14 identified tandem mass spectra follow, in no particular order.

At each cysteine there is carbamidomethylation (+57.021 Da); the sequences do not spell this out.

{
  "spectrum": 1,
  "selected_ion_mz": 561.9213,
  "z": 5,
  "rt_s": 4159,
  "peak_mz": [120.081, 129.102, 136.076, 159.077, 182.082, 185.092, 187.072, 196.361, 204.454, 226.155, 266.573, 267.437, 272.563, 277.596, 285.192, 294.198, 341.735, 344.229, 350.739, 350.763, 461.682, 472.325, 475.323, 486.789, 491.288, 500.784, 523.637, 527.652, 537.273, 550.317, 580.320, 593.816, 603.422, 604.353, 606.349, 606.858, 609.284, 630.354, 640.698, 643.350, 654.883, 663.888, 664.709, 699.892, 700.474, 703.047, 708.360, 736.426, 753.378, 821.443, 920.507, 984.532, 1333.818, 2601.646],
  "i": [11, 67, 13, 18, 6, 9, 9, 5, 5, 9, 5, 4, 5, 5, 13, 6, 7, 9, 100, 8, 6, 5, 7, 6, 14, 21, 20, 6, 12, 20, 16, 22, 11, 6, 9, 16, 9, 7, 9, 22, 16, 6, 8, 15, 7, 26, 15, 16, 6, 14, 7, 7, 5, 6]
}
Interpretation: DAPKERYVNLVIVTTKYDPKSKKL, fairly confident
Precursor error: -3.5 ppm
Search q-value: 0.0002
From protein: Protein 4.1 homolog isoform X1 (LOC113494423, A0A7E5VJS5)
Protein's organism: Trichoplusia ni
Neutral mass: 2804.570 Da
Fragment annotation:
| m/z | ion |
|---|---|
| 475.323 | y4 |
| 603.422 | y5 |
| 700.474 | y6 |
| 350.739 | y6^2 |
| 604.353 | y10^2 |
| 654.883 | y11^2 |
| 187.072 | b2 |
| 537.273 | b9^2 |
| 593.816 | b10^2 |
| 643.350 | b11^2 |
| 699.892 | b12^2 |
| 341.735 | y6-18^2 |
| 159.077 | a2 |
| 344.229 | internal KSK |
| 472.325 | internal KSKK |
| 136.076 | imm Y |

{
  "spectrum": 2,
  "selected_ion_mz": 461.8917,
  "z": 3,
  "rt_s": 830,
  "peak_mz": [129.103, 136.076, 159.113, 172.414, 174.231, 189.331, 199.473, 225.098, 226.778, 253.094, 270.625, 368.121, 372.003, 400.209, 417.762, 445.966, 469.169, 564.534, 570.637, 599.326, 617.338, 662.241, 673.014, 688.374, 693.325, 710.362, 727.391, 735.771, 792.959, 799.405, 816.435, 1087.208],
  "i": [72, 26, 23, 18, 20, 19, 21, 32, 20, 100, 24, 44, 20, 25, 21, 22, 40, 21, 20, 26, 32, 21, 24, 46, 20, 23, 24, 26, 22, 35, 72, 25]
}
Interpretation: DHDTVQANREKA, confident
Precursor error: -0.4 ppm
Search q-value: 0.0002
From protein: [histone H3]-trimethyl-L-lysine(4) demethylase (LOC113495873, A0A7E5VQQ5)
Protein's organism: Trichoplusia ni
Neutral mass: 1382.653 Da
Fragment annotation:
| m/z | ion |
|---|---|
| 617.338 | y5 |
| 688.374 | y6 |
| 816.435 | y7 |
| 253.094 | b2 |
| 368.121 | b3 |
| 469.169 | b4 |
| 599.326 | y5-18 |
| 799.405 | y7-17 |
| 400.209 | y7-17^2 |
| 225.098 | a2 |

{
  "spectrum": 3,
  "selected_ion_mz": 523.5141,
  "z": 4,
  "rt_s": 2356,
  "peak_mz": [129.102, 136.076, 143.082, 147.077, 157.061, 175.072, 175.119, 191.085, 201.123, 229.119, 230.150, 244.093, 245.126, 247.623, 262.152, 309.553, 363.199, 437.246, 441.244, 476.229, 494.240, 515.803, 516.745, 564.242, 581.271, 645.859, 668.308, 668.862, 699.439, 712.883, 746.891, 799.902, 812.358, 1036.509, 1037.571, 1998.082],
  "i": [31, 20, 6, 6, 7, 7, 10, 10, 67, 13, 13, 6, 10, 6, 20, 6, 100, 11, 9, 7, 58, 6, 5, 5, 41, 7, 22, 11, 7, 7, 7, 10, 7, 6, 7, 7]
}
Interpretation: DLTKKISKDSYGSSSMTSR, confident
Precursor error: -2.0 ppm
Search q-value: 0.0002
From protein: Mediator of RNA polymerase II transcription subunit 1 (LOC113498586, A0A7E5W2F2)
Protein's organism: Trichoplusia ni
Neutral mass: 2090.027 Da
Fragment annotation:
| m/z | ion |
|---|---|
| 175.119 | y1 |
| 262.152 | y2 |
| 363.199 | y3 |
| 494.240 | y4 |
| 247.623 | y4^2 |
| 581.271 | y5 |
| 668.308 | y6 |
| 812.358 | y8 |
| 229.119 | b2 |
| 699.439 | b6 |
| 668.862 | b12^2 |
| 245.126 | y2-17 |
| 476.229 | y4-18 |
| 564.242 | y5-17 |
| 746.891 | b14-18^2 |
| 201.123 | a2 |
| 147.077 | internal SS-28 |
| 157.061 | internal SS-18 |
| 175.072 | internal SS |
| 230.150 | internal TK |
| 136.076 | imm Y |

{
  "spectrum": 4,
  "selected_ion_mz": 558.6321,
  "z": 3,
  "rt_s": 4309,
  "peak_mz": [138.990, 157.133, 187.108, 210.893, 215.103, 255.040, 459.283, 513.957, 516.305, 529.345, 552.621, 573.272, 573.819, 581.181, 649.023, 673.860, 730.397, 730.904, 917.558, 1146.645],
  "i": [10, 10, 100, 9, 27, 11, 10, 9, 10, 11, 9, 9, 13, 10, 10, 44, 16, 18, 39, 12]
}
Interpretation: DVLAEDNPYKRQLI, fairly confident
Precursor error: -2.4 ppm
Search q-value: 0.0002
From protein: Clathrin heavy chain (LOC113493842, A0A7E5VH70)
Protein's organism: Trichoplusia ni
Neutral mass: 1672.874 Da
Fragment annotation:
| m/z | ion |
|---|---|
| 529.345 | y4 |
| 917.558 | y7 |
| 459.283 | y7^2 |
| 516.305 | y8^2 |
| 573.819 | y9^2 |
| 673.860 | y11^2 |
| 730.397 | y12^2 |
| 215.103 | b2 |
| 573.272 | b10^2 |
| 187.108 | a2 |
| 730.904 | y12^2 iso1 |

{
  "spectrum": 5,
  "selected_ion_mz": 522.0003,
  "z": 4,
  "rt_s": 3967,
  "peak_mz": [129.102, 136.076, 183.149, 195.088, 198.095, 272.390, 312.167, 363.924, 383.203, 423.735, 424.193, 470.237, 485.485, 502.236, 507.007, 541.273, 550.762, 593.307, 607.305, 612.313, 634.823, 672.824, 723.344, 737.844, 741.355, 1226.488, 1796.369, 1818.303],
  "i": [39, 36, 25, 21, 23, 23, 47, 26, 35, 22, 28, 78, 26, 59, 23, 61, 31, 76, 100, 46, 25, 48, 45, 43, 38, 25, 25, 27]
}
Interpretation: DRGIKGDCTPLMEAASAGHV, fairly confident
Precursor error: -2.8 ppm
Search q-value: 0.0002
From protein: Ankyrin repeat domain-containing protein 17 isoform X1 (LOC113496677, A0A7E5VUF2)
Protein's organism: Trichoplusia ni
Neutral mass: 2083.972 Da
Fragment annotation:
| m/z | ion |
|---|---|
| 312.167 | y3 |
| 383.203 | y4 |
| 470.237 | y5 |
| 541.273 | y6 |
| 612.313 | y7 |
| 741.355 | y8 |
| 502.236 | b9^2 |
| 550.762 | b10^2 |
| 607.305 | b11^2 |
| 672.824 | b12^2 |
| 723.344 | y8-18 |
| 195.088 | internal GH |

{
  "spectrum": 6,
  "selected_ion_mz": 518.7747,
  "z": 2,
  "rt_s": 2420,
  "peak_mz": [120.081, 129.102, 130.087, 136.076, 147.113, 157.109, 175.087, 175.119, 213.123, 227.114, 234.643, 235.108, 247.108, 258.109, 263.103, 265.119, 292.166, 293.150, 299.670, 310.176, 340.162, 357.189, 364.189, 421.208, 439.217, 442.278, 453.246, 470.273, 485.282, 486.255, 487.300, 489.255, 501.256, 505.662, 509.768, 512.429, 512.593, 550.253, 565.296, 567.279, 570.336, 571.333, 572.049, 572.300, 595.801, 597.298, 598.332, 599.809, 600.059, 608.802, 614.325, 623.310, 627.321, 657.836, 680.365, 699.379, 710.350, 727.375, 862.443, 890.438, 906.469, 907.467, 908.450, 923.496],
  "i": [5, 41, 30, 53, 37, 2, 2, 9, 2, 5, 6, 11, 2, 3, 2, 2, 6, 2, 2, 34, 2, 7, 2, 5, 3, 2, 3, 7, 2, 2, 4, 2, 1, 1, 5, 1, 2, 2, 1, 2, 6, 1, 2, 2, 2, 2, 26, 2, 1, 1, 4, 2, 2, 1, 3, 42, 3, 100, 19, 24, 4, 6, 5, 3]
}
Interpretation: (ac)-ASRLQEYK, confident
Precursor error: -0.1 ppm
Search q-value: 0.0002
From protein: Receptor expression-enhancing protein (LOC113496064, A0A7E5VRJ7)
Protein's organism: Trichoplusia ni
Neutral mass: 1035.535 Da
Fragment annotation:
| m/z | ion |
|---|---|
| 147.113 | y1 |
| 310.176 | y2 |
| 439.217 | y3 |
| 567.279 | y4 |
| 680.365 | y5 |
| 923.496 | y7 |
| 357.189 | b3 |
| 470.273 | b4 |
| 598.332 | b5 |
| 299.670 | b5^2 |
| 727.375 | b6 |
| 364.189 | b6^2 |
| 890.438 | b7 |
| 129.102 | y1-18 |
| 130.087 | y1-17 |
| 292.166 | y2-18 |
| 293.150 | y2-17 |
| 421.208 | y3-18 |
| 550.253 | y4-17 |
| 906.469 | y7-17 |
| 340.162 | b3-17 |
| 453.246 | b4-17 |
| 710.350 | b6-17 |
| 442.278 | a4 |
| 570.336 | a5 |
| 699.379 | a6 |
| 862.443 | a7 |
| 509.768 | parent-18^2 |
| 258.109 | internal QE |
| 485.282 | internal SRLQ |
| 136.076 | imm Y |

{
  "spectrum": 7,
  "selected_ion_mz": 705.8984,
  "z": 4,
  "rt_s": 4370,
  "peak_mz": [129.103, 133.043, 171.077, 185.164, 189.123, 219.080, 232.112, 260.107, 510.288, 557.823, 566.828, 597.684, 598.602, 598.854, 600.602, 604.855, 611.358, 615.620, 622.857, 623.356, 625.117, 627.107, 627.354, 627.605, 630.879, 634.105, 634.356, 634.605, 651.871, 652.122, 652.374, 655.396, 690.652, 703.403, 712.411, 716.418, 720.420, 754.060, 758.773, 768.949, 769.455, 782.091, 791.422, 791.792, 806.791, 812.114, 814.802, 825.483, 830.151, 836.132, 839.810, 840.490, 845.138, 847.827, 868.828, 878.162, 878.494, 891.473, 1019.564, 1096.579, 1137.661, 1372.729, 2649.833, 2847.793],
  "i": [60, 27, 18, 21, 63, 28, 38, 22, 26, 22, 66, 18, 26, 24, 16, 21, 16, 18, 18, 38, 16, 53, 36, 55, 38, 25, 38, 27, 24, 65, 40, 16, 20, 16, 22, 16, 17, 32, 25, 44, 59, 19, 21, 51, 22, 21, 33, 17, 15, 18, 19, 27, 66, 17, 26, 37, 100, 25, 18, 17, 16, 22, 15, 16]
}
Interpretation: DKRFSGTVKLKYIPRPKMQVCVLG, fairly confident
Precursor error: -0.8 ppm
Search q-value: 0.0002
From protein: Large ribosomal subunit protein uL1 (LOC113492909, A0A7E5VDT0)
Protein's organism: Trichoplusia ni
Neutral mass: 2819.564 Da
Fragment annotation:
| m/z | ion |
|---|---|
| 189.123 | y2 |
| 891.473 | b8 |
| 1019.564 | b9 |
| 510.288 | b9^2 |
| 566.828 | b10^2 |
| 630.879 | b11^2 |
| 712.411 | b12^2 |
| 768.949 | b13^2 |
| 1137.661 | b19^2 |
| 758.773 | b19^3 |
| 791.792 | b20^3 |
| 845.138 | b21^3 |
| 878.162 | b22^3 |
| 557.823 | b10-18^2 |
| 703.403 | b12-18^2 |
| 133.043 | imm C(cam) |
| 769.455 | b13^2 iso1 |
| 878.494 | b22^3 iso1 |

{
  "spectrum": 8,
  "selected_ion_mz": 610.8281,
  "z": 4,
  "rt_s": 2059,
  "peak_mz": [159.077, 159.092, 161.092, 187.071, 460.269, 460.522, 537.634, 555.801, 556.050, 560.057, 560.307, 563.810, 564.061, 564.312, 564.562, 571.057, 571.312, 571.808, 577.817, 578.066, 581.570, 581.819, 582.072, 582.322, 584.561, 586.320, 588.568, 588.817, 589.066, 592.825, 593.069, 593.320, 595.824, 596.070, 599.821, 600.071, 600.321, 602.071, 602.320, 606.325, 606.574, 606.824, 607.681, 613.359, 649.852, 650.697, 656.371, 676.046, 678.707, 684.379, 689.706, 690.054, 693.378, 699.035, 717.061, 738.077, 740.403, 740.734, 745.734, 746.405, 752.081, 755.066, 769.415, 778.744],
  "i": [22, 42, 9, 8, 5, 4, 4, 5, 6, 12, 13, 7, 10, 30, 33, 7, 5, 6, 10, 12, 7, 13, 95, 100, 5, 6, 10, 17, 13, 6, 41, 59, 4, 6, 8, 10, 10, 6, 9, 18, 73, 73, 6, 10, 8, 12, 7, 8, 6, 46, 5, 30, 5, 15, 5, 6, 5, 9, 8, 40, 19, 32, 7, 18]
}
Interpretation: DAWTEVKRRNKAGSRERAPAAA, fairly confident
Precursor error: -0.4 ppm
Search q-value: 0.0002
From protein: La-related protein 1-like (LOC113508673, A0A7E5X2W4)
Protein's organism: Trichoplusia ni
Neutral mass: 2439.283 Da
Fragment annotation:
| m/z | ion |
|---|---|
| 161.092 | y2 |
| 592.825 | y12^2 |
| 649.852 | y13^2 |
| 537.634 | y15^3 |
| 613.359 | y17^3 |
| 656.371 | y18^3 |
| 690.054 | y19^3 |
| 752.081 | y20^3 |
| 564.312 | y20^4 |
| 582.072 | y21^4 |
| 187.071 | b2 |
| 571.808 | b9^2 |
| 159.077 | a2 |
| 606.325 | parent-18^4 |
| 606.574 | parent-17^4 |
| 159.092 | imm W |
| 564.562 | y20^4 iso1 |
| 582.322 | y21^4 iso1 |
| 606.824 | parent-17^4 iso1 |

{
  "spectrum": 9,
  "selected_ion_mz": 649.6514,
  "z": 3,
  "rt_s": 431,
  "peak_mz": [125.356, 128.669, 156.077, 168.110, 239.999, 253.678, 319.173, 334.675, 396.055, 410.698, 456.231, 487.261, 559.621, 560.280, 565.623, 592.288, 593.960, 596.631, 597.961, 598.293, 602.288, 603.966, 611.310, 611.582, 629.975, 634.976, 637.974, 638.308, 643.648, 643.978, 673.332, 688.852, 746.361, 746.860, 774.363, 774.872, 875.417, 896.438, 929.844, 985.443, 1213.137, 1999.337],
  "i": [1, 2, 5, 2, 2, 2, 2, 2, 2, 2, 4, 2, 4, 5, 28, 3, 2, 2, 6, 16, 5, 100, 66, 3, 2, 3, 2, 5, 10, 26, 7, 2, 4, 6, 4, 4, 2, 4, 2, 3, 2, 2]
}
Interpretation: DKRSDSKQSTSRDGSRH, fairly confident
Precursor error: +0.5 ppm
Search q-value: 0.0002
From protein: Biorientation of chromosomes in cell division protein 1-like 1 isoform X1 (LOC113494958, A0A7E5VM79)
Protein's organism: Trichoplusia ni
Neutral mass: 1945.932 Da
Fragment annotation:
| m/z | ion |
|---|---|
| 156.077 | y1 |
| 456.231 | y4 |
| 673.332 | y12^2 |
| 774.363 | y14^2 |
| 611.310 | y16^3 |
| 487.261 | b4 |
| 602.288 | b5 |
| 688.852 | b12^2 |
| 746.361 | b13^2 |
| 774.872 | b14^2 |
| 896.438 | b16^2 |
| 985.443 | y9-17 |
| 643.648 | parent-18^3 |
| 643.978 | parent-17^3 |
| 746.860 | b13^2 iso1 |

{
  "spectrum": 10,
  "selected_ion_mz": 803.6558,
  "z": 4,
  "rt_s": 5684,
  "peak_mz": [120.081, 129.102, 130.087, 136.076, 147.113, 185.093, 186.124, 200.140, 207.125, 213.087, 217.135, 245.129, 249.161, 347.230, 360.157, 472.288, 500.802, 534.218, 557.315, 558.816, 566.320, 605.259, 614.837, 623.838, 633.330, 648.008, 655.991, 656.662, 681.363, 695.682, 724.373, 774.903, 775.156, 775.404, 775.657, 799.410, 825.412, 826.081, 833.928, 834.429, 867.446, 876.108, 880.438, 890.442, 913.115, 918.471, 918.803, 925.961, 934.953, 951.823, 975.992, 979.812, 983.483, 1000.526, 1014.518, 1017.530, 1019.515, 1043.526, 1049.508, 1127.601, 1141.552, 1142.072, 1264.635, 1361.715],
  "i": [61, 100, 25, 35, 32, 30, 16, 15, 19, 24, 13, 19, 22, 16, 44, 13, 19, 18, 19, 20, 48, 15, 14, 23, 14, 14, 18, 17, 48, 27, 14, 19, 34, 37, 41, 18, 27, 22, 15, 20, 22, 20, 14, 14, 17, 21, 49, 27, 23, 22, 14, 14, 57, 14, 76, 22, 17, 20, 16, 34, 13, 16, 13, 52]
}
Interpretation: DPFVKNTKGKMPSDYAAPHIFEYVESLK, confident
Precursor error: -3.7 ppm
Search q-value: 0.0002
From protein: Ankyrin repeat domain-containing protein 11 isoform X1 (LOC113494010, A0A7E5VHW3)
Protein's organism: Trichoplusia ni
Neutral mass: 3210.594 Da
Fragment annotation:
| m/z | ion |
|---|---|
| 147.113 | y1 |
| 347.230 | y3 |
| 867.446 | y7 |
| 1014.518 | y8 |
| 1127.601 | y9 |
| 1361.715 | y11 |
| 681.363 | y11^2 |
| 833.928 | y14^2 |
| 934.953 | y16^2 |
| 983.483 | y17^2 |
| 655.991 | y17^3 |
| 1141.552 | y20^2 |
| 918.471 | y24^3 |
| 1000.526 | y26^3 |
| 774.903 | y27^4 |
| 213.087 | b2 |
| 360.157 | b3 |
| 623.838 | b11^2 |
| 890.442 | b16^2 |
| 925.961 | b17^2 |
| 695.682 | b19^3 |
| 825.412 | b22^3 |
| 129.102 | y1-18 |
| 130.087 | y1-17 |
| 614.837 | b11-18^2 |
| 185.093 | a2 |
| 799.410 | parent-17^4 |
| 186.124 | internal KG |
| 217.135 | internal PF-28 |
| 245.129 | internal PF |
| 472.288 | internal KNTK |
| 534.218 | internal PSDYA |
| 605.259 | internal PSDYAA |
| 120.081 | imm F |
| 136.076 | imm Y |
| 775.156 | y27^4 iso1 |
| 775.404 | y27^4 iso2 |
| 775.657 | y27^4 iso3 |
| 834.429 | y14^2 iso1 |
| 918.803 | y24^3 iso1 |

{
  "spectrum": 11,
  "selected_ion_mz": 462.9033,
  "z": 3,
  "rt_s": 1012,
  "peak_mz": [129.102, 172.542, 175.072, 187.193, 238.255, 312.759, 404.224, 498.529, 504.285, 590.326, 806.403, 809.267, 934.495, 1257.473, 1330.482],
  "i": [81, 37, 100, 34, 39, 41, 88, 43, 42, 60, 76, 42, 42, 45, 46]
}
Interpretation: DSLHKTDSVQRT, fairly confident
Precursor error: -1.3 ppm
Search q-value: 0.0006
From protein: F-actin monooxygenase (LOC113503945, A0A7E5WP12)
Protein's organism: Trichoplusia ni
Neutral mass: 1385.688 Da
Fragment annotation:
| m/z | ion |
|---|---|
| 404.224 | y3 |
| 590.326 | y5 |
| 806.403 | y7 |
| 934.495 | y8 |
| 175.072 | a2 |

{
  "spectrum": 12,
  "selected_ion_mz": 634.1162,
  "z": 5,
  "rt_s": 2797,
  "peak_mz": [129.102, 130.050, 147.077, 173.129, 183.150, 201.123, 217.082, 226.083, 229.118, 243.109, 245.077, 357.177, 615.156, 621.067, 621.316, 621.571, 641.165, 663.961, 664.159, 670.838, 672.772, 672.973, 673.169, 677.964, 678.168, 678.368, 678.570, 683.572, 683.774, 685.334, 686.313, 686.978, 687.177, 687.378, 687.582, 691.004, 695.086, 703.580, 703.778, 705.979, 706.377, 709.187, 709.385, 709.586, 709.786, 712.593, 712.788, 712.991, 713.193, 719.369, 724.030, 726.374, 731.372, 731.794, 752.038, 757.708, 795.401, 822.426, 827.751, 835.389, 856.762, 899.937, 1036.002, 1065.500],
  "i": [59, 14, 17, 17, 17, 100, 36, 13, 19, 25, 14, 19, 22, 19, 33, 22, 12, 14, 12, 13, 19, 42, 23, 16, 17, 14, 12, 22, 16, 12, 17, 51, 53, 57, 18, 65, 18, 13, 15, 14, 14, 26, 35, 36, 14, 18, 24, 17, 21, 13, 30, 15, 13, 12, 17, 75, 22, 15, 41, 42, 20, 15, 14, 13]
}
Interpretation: DLQNQSPLTVSSVKASSSSSNSKDGAKDSNK, fairly confident
Precursor error: +1.9 ppm
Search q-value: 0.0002
From protein: HECT-type E3 ubiquitin transferase (LOC113492745, A0A7E5VD20)
Protein's organism: Trichoplusia ni
Neutral mass: 3165.545 Da
Fragment annotation:
| m/z | ion |
|---|---|
| 719.369 | y7 |
| 835.389 | y17^2 |
| 1036.002 | y21^2 |
| 691.004 | y21^3 |
| 724.030 | y22^3 |
| 757.708 | y23^3 |
| 795.401 | y24^3 |
| 827.751 | y25^3 |
| 856.762 | y26^3 |
| 229.118 | b2 |
| 357.177 | b3 |
| 686.313 | b6 |
| 129.102 | y1-18 |
| 201.123 | a2 |

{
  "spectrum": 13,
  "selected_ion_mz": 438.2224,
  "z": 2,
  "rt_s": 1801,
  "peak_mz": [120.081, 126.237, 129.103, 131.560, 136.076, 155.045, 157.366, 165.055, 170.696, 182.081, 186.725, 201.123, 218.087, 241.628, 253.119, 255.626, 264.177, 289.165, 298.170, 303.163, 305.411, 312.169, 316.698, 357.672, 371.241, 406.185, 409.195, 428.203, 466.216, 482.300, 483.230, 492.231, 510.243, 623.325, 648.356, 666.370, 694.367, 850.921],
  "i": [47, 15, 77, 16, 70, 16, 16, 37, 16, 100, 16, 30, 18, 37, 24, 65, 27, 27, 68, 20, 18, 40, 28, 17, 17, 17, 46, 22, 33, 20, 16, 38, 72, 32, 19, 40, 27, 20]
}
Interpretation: DRHTLAY, confident
Precursor error: +0.6 ppm
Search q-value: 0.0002
From protein: Pre-mRNA-processing-splicing factor 8 (LOC113502029, A0A7E5WFK0)
Protein's organism: Trichoplusia ni
Neutral mass: 874.430 Da
Fragment annotation:
| m/z | ion |
|---|---|
| 182.081 | y1 |
| 253.119 | y2 |
| 409.195 | b3 |
| 510.243 | b4 |
| 255.626 | b4^2 |
| 623.325 | b5 |
| 312.169 | b5^2 |
| 694.367 | b6 |
| 492.231 | b4-18 |
| 303.163 | b5-18^2 |
| 666.370 | a6 |
| 136.076 | imm Y |

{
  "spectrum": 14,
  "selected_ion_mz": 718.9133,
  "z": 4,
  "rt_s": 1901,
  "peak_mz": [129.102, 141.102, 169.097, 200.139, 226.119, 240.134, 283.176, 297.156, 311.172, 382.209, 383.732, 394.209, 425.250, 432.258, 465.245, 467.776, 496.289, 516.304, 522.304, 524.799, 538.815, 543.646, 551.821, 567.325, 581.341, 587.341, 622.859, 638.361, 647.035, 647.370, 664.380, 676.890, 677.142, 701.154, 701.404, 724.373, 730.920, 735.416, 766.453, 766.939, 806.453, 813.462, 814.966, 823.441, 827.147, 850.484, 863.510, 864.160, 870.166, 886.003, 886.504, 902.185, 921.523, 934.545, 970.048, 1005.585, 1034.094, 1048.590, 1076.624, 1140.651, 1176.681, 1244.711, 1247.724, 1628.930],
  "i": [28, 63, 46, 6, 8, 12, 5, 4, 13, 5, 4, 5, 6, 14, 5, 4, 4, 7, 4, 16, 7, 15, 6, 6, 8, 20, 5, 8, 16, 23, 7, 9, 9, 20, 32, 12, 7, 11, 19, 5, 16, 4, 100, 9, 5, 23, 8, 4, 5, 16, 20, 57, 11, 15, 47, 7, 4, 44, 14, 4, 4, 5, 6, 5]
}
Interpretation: APPQAKAAAKPAAAPAGGVAKPKVGKSRNY, confident
Precursor error: +1.6 ppm
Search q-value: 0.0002
From protein: Large ribosomal subunit protein eL6 (LOC113503104, A0A7E5WJ27)
Protein's organism: Trichoplusia ni
Neutral mass: 2871.624 Da
Fragment annotation:
| m/z | ion |
|---|---|
| 724.373 | y6 |
| 823.441 | y7 |
| 1048.590 | y9 |
| 524.799 | y9^2 |
| 1176.681 | y10 |
| 1247.724 | y11 |
| 730.920 | y14^2 |
| 1628.930 | y16 |
| 814.966 | y16^2 |
| 543.646 | y16^3 |
| 850.484 | y17^2 |
| 567.325 | y17^3 |
| 886.003 | y18^2 |
| 921.523 | y19^2 |
| 970.048 | y20^2 |
| 647.035 | y20^3 |
| 1034.094 | y21^2 |
| 1140.651 | y24^2 |
| 827.147 | y26^3 |
| 902.185 | y28^3 |
| 676.890 | y28^4 |
| 701.154 | y29^4 |
| 169.097 | b2 |
| 394.209 | b4 |
| 465.245 | b5 |
| 664.380 | b7 |
| 735.416 | b8 |
| 806.453 | b9 |
| 934.545 | b10 |
| 467.776 | b10^2 |
| 516.304 | b11^2 |
| 551.821 | b12^2 |
| 587.341 | b13^2 |
| 1244.711 | b14 |
| 622.859 | b14^2 |
| 813.462 | b19^2 |
| 141.102 | a2 |
| 200.139 | internal AK |
| 226.119 | internal PQ |
| 240.134 | internal PAA |
| 297.156 | internal PQA |
| 311.172 | internal PAAA |
| 382.209 | internal PAGGV |
| 425.250 | internal PQAK |
| 496.289 | internal PQAKA |
| 522.304 | internal PPQAK |
| 647.370 | y20^3 iso1 |
| 677.142 | y28^4 iso1 |
| 701.404 | y29^4 iso1 |
| 886.504 | y18^2 iso1 |

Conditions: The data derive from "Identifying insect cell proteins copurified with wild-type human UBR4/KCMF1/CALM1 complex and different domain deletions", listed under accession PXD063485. Species sampled: Trichoplusia ni. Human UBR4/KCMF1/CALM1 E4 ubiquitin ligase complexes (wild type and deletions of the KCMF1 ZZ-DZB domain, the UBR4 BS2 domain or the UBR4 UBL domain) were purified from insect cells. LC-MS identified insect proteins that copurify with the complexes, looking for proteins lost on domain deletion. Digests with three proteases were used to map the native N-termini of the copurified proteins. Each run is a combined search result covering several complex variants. The sample was digested using Asp-N. The instrument was Orbitrap Exploris 480, and the fragmentation method was HCD.